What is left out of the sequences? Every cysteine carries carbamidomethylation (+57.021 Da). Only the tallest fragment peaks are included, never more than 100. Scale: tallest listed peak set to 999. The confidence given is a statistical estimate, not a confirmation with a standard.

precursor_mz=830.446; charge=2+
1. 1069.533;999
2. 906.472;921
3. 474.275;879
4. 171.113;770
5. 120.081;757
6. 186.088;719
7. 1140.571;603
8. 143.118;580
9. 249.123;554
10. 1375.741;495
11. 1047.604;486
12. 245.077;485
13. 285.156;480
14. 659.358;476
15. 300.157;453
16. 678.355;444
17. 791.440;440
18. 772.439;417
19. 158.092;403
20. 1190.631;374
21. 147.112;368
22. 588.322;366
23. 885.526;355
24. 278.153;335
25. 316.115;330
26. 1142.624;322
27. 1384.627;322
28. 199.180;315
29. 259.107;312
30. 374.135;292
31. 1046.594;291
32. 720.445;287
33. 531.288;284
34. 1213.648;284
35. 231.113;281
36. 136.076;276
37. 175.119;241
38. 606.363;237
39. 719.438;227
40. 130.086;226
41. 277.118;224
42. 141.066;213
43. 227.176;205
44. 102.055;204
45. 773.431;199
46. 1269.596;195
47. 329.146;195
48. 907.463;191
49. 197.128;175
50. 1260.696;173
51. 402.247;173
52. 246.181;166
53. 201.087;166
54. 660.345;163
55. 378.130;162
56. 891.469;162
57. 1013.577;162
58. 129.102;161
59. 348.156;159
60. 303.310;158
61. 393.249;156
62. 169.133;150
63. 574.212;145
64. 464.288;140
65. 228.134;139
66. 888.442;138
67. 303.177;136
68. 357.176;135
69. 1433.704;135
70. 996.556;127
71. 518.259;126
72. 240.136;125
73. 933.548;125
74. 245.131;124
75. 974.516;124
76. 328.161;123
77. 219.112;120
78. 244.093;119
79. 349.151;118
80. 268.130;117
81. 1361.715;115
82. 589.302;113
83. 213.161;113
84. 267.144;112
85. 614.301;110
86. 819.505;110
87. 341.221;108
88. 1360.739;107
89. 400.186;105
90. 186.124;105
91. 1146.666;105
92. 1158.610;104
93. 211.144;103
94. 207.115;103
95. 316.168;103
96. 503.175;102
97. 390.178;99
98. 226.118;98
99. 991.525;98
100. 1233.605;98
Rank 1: AVEFAEQLLANPVMK (very strong)
Modifications: none; Molecular formula: C75H122N18O22S; Matched intensity: 31%; Backbone bonds with an ion: 12 of 14; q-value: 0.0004; Measured neutral mass: 1658.877 Da; Order taken from the database: A1-V2, P12-V13
Fragment annotation:
imm E: 102.055
imm F: 120.081
y(1)-H2O: 129.102
y(1)-NH3: 130.086
a(2): 143.118
y(1): 147.112
b(2): 171.113
y(2): 278.153
b(3): 300.157
AEQ internal: 329.146
EFA internal: 348.156
y(4): 474.275
b(5): 518.259
y(5): 588.322
y(6): 659.358
y(7): 772.439
y(8): 885.526
b(8): 888.442
y(9)-NH3: 996.556
y(9): 1013.577
y(10): 1142.624
y(11): 1213.648
y(12): 1360.739

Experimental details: Protease: trypsin. Fragmentation = HCD.